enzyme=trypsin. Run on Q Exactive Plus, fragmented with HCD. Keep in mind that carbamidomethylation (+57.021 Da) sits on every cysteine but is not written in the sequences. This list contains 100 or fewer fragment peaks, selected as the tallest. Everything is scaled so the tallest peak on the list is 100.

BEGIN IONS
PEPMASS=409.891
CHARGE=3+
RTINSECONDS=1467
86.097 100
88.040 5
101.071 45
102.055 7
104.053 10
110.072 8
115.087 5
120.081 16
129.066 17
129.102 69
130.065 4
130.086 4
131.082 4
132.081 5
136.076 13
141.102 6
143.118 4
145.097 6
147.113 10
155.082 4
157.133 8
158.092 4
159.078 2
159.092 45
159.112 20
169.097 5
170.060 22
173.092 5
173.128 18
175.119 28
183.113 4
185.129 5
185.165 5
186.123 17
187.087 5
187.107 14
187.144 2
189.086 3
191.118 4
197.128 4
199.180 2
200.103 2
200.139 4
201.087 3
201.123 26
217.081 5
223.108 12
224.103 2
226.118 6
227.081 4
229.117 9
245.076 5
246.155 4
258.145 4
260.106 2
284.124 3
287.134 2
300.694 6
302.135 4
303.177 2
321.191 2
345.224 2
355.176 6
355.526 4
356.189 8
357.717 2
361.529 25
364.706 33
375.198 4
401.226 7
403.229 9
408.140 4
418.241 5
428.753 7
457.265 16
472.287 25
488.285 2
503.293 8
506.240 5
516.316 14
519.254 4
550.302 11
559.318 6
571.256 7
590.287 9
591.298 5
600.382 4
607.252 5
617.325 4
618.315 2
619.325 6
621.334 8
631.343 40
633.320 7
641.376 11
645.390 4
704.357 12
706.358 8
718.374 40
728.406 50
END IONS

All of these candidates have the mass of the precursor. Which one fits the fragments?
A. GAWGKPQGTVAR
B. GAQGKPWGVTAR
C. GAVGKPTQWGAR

GAWGKPQGTVAR, option A. Ion matches (b and y): 11 for A, 5 for B and 7 for C.

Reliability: almost certain, 99%
Ions assigned: y7 at 728.406 | immonium W at 159.092 | a2 at 101.071 | y6 at 631.343 | y7++ at 364.706 | y1 at 175.119 | b2 at 129.066 | y9++ at 457.265 | y10++ at 550.302 | y5 at 503.293 | y7-NH3++ at 356.189 | y8++ at 428.753 | y2 at 246.155 | y1-NH3 at 158.092 | internal GTV at 258.145 | y3 at 345.224 | internal QGT at 287.134
Further peaks fit a co-eluting peptide: VSDLVER, charge 2, m/z 409.22; its peaks: b2 at 187.107 | b3 at 302.135 | y3 at 403.229 | y4 at 516.316 | y6 at 718.374